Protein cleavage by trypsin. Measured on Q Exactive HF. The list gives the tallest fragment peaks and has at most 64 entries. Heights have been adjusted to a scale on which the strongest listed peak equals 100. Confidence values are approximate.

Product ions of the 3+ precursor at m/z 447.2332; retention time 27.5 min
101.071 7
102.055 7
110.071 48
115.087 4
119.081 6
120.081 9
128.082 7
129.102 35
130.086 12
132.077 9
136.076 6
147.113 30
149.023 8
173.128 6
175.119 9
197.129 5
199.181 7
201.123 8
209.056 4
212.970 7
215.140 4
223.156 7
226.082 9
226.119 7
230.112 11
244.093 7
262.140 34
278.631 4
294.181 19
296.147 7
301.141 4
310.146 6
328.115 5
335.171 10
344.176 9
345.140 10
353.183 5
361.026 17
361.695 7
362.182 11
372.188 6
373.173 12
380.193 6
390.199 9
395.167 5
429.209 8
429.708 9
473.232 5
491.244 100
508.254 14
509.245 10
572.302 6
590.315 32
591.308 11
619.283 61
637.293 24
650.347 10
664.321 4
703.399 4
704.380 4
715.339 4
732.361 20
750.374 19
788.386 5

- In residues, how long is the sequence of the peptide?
  Peptide length = 11 residues.

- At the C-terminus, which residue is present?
  Lysine, i.e. K.

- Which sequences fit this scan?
  1) ELHEQLVTQDK (confidence 99%)

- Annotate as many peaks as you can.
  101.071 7 immonium Q
102.055 7 a1
110.071 48 immonium H
115.087 4 ?
119.081 6 ?
120.081 9 ?
128.082 7 ?
129.102 35 y1-H2O
130.086 12 y1-NH3
132.077 9 ?
136.076 6 ?
147.113 30 y1
149.023 8 ?
173.128 6 int(VT-CO)
175.119 9 ?
197.129 5 ?
199.181 7 ?
201.123 8 int(VT)
209.056 4 ?
212.970 7 ?
215.140 4 a2
223.156 7 ?
226.082 9 ?
226.119 7 ?
230.112 11 int(TQ)
244.093 7 int(QD)
262.140 34 y2
278.631 4 ?
294.181 19 ?
296.147 7 ?
301.141 4 ?
310.146 6 b5-H2O²⁺
328.115 5 ?
335.171 10 ?
344.176 9 ?
345.140 10 int(TQD)
353.183 5 ?
361.026 17 ?
361.695 7 ?
362.182 11 b3-H2O
372.188 6 y3-H2O
373.173 12 y3-NH3
380.193 6 b3
390.199 9 y3
395.167 5 int(HEQ)
429.209 8 ?
429.708 9 ?
473.232 5 y4-H2O
491.244 100 y4
508.254 14 int(LHEQ)
509.245 10 ?
572.302 6 y5-H2O
590.315 32 y5
591.308 11 ?
619.283 61 b5-H2O
637.293 24 b5
650.347 10 ?
664.321 4 ?
703.399 4 y6
704.380 4 ?
715.339 4 ?
732.361 20 b6-H2O
750.374 19 b6
788.386 5 ?

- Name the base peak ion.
  m/z 491.244 corresponds to y4, i.e. the last 4 residues (TQDK), charge 1+.